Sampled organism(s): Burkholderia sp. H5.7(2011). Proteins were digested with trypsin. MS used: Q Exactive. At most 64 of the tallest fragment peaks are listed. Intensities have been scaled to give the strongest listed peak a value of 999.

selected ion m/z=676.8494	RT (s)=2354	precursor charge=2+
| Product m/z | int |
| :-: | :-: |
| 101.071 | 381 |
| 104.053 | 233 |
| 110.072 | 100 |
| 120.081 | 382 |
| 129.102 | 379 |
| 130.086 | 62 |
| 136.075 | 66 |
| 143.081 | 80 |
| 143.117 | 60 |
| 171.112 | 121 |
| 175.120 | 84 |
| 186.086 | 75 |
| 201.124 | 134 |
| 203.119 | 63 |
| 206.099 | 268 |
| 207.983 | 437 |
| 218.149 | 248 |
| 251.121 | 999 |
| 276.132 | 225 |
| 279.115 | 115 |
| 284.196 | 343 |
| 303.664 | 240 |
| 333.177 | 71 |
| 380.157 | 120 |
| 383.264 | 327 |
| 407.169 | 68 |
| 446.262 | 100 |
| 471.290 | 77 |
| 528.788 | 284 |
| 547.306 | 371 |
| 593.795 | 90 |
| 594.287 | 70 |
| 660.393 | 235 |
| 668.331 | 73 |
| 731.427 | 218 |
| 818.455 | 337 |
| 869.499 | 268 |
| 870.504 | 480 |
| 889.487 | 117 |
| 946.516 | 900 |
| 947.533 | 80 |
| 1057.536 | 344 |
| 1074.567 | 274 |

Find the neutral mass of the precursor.
With 1.00728 as the proton mass, (m/z − 1.00728) × 2 = 1351.684 Da.

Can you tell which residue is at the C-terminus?
Lysine (K)

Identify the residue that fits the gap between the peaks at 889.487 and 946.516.
The spacing of 57.029 matches glycine (G), whose residue mass is 57.021.

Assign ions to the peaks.
101.071 imm. Q | 104.053 imm. M | 120.081 imm. F | 129.102 y1-H2O | 130.086 y1-NH3 | 186.086 int. QG | 201.124 y2-NH3 | 218.149 y2 | 251.121 a2 | 276.132 int. FQ | 279.115 b2 | 333.177 y3 | 407.169 b3 | 446.262 y4 | 528.788 y11-H2O^2+ | 547.306 y5 | 660.393 y6 | 668.331 precursor-NH3^2+ | 731.427 y7 | 818.455 y8 | 889.487 y9 | 946.516 y10 | 1057.536 y11-NH3 | 1074.567 y11

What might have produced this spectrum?
MFQGASALTLDAK
Confidence in the match: 0.99
Probably mixed in: AVIVVPVTTPQVK [z=2] - 171.112 b2 | 284.196 b3 | 383.264 b4 | 471.290 y4 | 869.499 y8